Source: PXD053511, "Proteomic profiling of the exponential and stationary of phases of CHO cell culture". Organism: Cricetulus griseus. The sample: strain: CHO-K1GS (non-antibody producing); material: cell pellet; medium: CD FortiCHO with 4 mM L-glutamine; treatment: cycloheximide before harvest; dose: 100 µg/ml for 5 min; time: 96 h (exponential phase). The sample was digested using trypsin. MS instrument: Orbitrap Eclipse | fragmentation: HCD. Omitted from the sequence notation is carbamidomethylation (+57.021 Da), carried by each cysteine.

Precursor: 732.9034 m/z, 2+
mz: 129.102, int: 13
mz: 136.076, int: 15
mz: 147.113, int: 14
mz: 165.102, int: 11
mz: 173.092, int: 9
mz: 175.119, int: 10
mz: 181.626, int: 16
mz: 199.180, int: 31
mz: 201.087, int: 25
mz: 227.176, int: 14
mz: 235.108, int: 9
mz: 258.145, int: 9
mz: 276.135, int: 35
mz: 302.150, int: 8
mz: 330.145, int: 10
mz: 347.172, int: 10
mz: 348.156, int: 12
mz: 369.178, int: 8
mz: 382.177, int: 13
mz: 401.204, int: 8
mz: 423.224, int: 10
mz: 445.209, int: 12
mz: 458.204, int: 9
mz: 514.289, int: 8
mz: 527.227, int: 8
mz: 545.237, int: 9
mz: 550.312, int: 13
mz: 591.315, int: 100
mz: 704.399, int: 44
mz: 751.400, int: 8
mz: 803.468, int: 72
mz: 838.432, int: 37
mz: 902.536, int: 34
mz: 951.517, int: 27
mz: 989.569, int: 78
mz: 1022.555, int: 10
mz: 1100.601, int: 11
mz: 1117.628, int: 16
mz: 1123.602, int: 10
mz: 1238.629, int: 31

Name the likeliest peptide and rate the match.
LLDTAISFSLEQK
Assignment confidence: 99%
Other candidates: none close

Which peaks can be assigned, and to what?
129.102 (y1-H2O), 147.113 (y1), 199.180 (a2), 227.176 (b2), 258.145 (y2-NH3), 401.204 (internal LDTA), 514.289 (b5), 751.400 (y6), 838.432 (y7), 951.517 (y8), 1022.555 (y9), 1123.602 (y10), 1238.629 (y11)
Likely co-fragmented peptide: EAFQSVVLPAFEK/2 at m/z 732.89, with 201.087 (b2), 348.156 (b3), 423.224 (y3), 591.315 (y5), 704.399 (y6), 803.468 (y7), 902.536 (y8), 989.569 (y9), 1117.628 (y10)